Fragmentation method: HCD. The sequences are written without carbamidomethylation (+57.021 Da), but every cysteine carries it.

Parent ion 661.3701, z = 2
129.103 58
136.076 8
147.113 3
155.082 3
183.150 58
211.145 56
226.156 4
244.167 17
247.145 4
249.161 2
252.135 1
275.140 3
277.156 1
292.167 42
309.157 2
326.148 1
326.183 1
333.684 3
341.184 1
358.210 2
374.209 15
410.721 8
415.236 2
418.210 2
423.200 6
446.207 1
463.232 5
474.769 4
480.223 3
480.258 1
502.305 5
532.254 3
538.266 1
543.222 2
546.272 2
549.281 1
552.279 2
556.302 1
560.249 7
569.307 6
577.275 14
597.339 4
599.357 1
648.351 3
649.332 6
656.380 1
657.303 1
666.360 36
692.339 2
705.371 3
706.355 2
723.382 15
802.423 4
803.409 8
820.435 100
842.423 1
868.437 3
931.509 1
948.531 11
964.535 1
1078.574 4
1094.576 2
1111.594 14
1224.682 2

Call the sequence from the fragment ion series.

From precursor m/z 661.3701 and charge 2+, the neutral mass comes to 1320.726 Da.

From the C-terminus, the y series, with water plus one proton (19.018) as its origin:
y1 147.113: +128.095 = K
y2 244.167: +97.054 = P
y3 358.210: +114.043 = N
y5 569.307: +211.097 = perhaps N + P (order unknown)
y6 666.360: +97.053 = P
y7 723.382: +57.022 = G
y8 820.435: +97.053 = P
y9 948.531: +128.096 = K
y10 1111.594: +163.063 = Y
y11 1224.682: +113.088 = L/I
Subtracting the last y ion from MH+: 97.05 = P

b series read N-terminus first; origin at a proton (1.007):
b2 211.145: +210.138 = perhaps L/I + P (order unknown)
b3 374.209: +163.064 = Y
b4 502.305: +128.096 = K
b5 599.357: +97.052 = P
b6 656.380: +57.023 = G
b? 964.535: +308.155 = a gap of unknown composition
b? 1078.574: +114.039 = N
Delta mass, final b ion to full peptide (MH+ minus water): 225.15 = perhaps K + P (order unknown)

Partial sequence: PLYKPGP[211.097]NPK. Each L may be isoleucine.

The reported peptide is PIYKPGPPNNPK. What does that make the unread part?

211.097 = PN (calculated 211.096)
The whole peptide comes to 1320.719 Da, against 1320.726 measured.

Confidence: 0.99
Explained peaks: 820.435 is y(8) | 129.103 is y(1)-18 | 183.150 is a(2) | 211.145 is b(2) | 292.167 is YK internal | 666.360 is y(6) | 244.167 is y(2) | 374.209 is b(3) | 723.382 is y(7) | 1111.594 is y(10) | 577.275 is PGPPNN internal | 948.531 is y(9) | 803.409 is y(8)-17 | 410.721 is y(8)^2 | 136.076 is Imm-Y | 569.307 is y(5) | 423.200 is PPNN internal | 649.332 is y(6)-17 | 463.232 is PGPPN internal | 502.305 is b(4) | 474.769 is y(9)^2 | 1078.574 is b(10) | 226.156 is y(2)-18 | 155.082 is PG internal | 147.113 is y(1) | 333.684 is y(6)^2 | 1224.682 is y(11) | 358.210 is y(3) | 309.157 is PPN internal | 552.279 is y(5)-17 | 1094.576 is y(10)-17 | 706.355 is y(7)-17 | 249.161 is IY-28 internal | 341.184 is y(3)-17 | 252.135 is PGP internal | 599.357 is b(5) | 326.148 is PNN internal | 656.380 is b(6) | 556.302 is y(10)^2 | 277.156 is IY internal | 931.509 is y(9)-17 | 964.535 is b(9)